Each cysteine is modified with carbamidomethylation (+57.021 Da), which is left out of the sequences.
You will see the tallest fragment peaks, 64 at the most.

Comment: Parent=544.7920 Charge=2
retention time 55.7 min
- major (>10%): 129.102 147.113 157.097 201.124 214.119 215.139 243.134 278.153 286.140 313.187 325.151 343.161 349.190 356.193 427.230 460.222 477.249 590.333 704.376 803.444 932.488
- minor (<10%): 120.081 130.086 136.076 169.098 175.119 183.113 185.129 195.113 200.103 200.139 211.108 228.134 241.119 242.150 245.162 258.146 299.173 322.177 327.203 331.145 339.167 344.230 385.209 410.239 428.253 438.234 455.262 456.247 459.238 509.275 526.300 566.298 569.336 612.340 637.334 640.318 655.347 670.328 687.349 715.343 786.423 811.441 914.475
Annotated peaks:
147.113	y1
278.153	y2
349.190	y3
477.249	y4
590.333	y5
704.376	y6
803.444	y7
932.488	y8
157.097	b1
286.140	b2
385.209	b3
612.340	b5
130.086	y1-NH3
459.238	y4-H2O
460.222	y4-NH3
687.349	y6-NH3
786.423	y7-NH3
914.475	y8-H2O
129.102	a1
258.146	a2
200.103	int(QA)
200.139	int(NL-CO)
214.119	int(VN)
228.134	int(NL)
242.150	int(LQ)
313.187	int(LQA)
325.151	int(EVN-H2O)
327.203	int(VNL)
331.145	int(QAM)
343.161	int(EVN)
356.193	int(NLQ)
427.230	int(NLQA)
455.262	int(VNLQ)
456.247	int(EVNL)
Candidate: (+43.01)-LEVNLQAMK
Reliability: secure
Molecular formula: C46H81N13O15S | Calculated monoisotopic mass: 1087.5696 Da | Explained intensity: 78% | Bond coverage: 8 of 8 | From protein: Myosin-9 (MYH9, P35579) | Protein positions: 1558-1566 | Species: Homo sapiens | Precursor neutral mass: 1087.569 Da | Stretches of unproven order: none

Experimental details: The sample was sourced from Homo sapiens. Recorded for this sample: clinical group: histologically normal; time: adult; material: monocytes; extract: basic reversed-phase peptide fractionation; method: basic reversed-phase fractionation, LTQ Orbitrap Elite; fraction: 12. The protease used was trypsin. Spectra were acquired by HCD fragmentation.